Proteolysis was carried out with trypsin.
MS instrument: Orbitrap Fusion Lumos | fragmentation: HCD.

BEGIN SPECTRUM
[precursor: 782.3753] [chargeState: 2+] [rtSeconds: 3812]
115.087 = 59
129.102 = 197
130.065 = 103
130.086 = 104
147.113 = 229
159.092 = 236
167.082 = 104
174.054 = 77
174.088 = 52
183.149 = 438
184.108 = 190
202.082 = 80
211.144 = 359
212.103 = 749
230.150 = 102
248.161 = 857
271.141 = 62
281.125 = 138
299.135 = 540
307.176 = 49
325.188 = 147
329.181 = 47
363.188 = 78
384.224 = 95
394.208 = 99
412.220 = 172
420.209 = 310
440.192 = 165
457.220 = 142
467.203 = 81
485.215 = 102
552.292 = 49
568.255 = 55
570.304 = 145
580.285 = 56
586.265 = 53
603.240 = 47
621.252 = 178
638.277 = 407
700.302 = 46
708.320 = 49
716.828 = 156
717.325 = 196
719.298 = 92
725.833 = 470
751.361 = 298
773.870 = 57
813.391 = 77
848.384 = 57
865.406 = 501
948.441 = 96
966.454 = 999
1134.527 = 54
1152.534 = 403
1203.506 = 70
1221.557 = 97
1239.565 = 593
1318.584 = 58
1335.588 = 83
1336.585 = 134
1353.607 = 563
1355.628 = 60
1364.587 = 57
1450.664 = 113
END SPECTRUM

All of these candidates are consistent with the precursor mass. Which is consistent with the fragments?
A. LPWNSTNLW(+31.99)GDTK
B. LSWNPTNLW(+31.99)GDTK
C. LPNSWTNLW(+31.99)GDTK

The answer is C, LPNSWTNLW(+31.99)GDTK.

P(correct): 0.90
Labelled peaks: {"147.113": "y1 +K", "248.161": "y2 +T", "363.188": "y3 +D", "420.209": "y4 +G", "638.277": "y5 +W(+31.99)", "751.361": "y6 +L", "865.406": "y7 +N", "966.454": "y8 +T", "1152.534": "y9 +W", "1239.565": "y10 +S", "1353.607": "y11 +N", "1450.664": "y12 +P", "725.833": "y12^2+", "211.144": "b2 +LP", "325.188": "b3 +N", "412.220": "b4 +S", "813.391": "b7 +WTN", "129.102": "y1-H2O", "130.086": "y1-NH3", "230.150": "y2-H2O", "621.252": "y5-NH3", "848.384": "y7-NH3", "948.441": "y8-H2O", "1134.527": "y9-H2O", "568.255": "y9-NH3^2+", "1221.557": "y10-H2O", "1335.588": "y11-H2O", "1336.585": "y11-NH3", "716.828": "y12-H2O^2+", "717.325": "y12-NH3^2+", "307.176": "b3-H2O", "394.208": "b4-H2O", "580.285": "b5-H2O", "183.149": "a2", "384.224": "a4", "773.870": "precursor-NH3^2+", "174.088": "internal NS-CO", "184.108": "internal PN-CO", "202.082": "internal NS", "212.103": "internal PN", "281.125": "internal PNS-H2O", "299.135": "internal PNS", "329.181": "internal TNL", "485.215": "internal PNSW", "586.265": "internal PNSWT", "700.302": "internal PNSWTN", "159.092": "immonium W"}